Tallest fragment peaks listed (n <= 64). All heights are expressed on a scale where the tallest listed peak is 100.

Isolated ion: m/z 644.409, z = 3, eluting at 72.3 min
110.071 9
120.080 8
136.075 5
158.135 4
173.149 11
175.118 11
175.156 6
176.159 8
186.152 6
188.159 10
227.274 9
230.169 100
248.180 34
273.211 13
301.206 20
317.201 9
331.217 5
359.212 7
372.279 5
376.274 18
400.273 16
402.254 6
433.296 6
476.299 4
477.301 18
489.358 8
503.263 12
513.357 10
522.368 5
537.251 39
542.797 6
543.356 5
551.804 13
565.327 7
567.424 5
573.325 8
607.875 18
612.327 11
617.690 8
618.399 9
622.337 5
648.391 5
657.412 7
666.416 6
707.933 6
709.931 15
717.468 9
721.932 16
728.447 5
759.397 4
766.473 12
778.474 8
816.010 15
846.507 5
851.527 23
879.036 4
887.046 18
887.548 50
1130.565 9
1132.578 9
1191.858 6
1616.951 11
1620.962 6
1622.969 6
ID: [+229.1629]-AVLSQK[+229.1629]EVELK[+229.1629]
Certainty: 99%
Mods: a TMT 6/10/11-plex tag on the N-terminus, a TMT 6/10/11-plex tag on K6 and a TMT 6/10/11-plex tag on K11 | Calculated monoisotopic mass: 1930.2071 Da | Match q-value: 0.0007 | Protein match: Citron Rho-interacting kinase (CIT, O14578) | Protein positions: 484-494 | Protein's organism: Homo sapiens | Neutral mass: 1930.205 Da | Order not shown by the fragments: none
Fragment assignments:
230.169: tag ion
301.206: b(1)
607.875: b(7)^2+
376.274: y(1)
721.932: b(9)^2+
400.273: b(2)
709.931: y(8)^2+
816.010: y(10)^2+
273.211: a(1)
766.473: y(9)^2+
513.357: b(3)
717.468: y(4)
618.399: y(3)
489.358: y(2)
778.474: b(10)^2+
657.412: b(8)^2+
666.416: y(7)^2+
846.507: y(5)
728.447: b(5)
372.279: a(2)
543.356: b(6)^2+

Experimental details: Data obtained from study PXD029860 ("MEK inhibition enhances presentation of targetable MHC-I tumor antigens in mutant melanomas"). Biological source: Homo sapiens. Sample details: strain: SK-MEL-28; material: melanoma cells. The peptides result from digestion with trypsin. Instrument and fragmentation method: Orbitrap Exploris 480, HCD.